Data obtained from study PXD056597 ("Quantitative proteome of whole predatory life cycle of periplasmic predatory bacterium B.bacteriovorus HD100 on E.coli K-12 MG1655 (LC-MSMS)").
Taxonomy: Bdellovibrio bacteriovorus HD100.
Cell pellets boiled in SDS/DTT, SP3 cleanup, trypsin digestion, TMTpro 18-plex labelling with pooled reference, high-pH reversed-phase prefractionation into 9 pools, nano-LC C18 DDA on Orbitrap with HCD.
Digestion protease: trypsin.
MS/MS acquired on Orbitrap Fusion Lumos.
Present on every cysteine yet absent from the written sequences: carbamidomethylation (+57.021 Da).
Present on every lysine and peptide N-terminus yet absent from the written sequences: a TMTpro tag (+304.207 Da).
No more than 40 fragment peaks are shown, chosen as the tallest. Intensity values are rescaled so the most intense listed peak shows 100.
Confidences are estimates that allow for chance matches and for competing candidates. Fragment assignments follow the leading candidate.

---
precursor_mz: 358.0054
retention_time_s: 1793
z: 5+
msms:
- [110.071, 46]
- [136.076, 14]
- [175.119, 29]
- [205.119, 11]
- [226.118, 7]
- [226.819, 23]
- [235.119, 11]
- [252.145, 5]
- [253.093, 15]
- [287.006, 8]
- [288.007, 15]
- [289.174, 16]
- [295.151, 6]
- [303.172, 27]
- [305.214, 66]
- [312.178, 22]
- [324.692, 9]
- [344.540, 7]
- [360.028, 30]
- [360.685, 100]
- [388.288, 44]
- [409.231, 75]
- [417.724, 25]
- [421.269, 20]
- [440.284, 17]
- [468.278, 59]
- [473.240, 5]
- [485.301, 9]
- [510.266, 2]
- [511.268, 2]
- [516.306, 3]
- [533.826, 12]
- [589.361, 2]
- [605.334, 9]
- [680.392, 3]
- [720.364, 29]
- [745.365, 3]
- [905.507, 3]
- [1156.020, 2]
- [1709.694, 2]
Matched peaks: [(175.119, "y1"), (312.178, "y2"), (409.231, "y3"), (205.119, "y3++"), (421.269, "y4++"), (485.301, "y5++"), (533.826, "y6++"), (468.278, "b1"), (605.334, "b2"), (303.172, "b2++"), (720.364, "b3"), (360.685, "b3++"), (473.240, "b5++"), (295.151, "y2-NH3"), (680.392, "b6-H2O++"), (440.284, "a1"), (226.118, "internal PQ"), (235.119, "internal PH"), (253.093, "internal HD"), (110.071, "immonium H"), (136.076, "immonium Y"), (305.214, "whole tag")]
Putative IDs:
- YHDPQKPHR | very strong, 99%
Modifications: only the fixed ones
Chemical formula: C68[13C]14H126N20[15N]4O20
Theoretical neutral mass: 1784.9931 Da
Precursor error: -1.4 ppm
Share of listed intensity explained: 75%
Bond coverage: 8 of 8
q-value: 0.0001
Protein: Hypothetical metallo hydrolase (Bd2858, Q6MJC3)
Protein positions: 34-42
Measured neutral mass: 1784.991 Da
Stretches of unproven order: none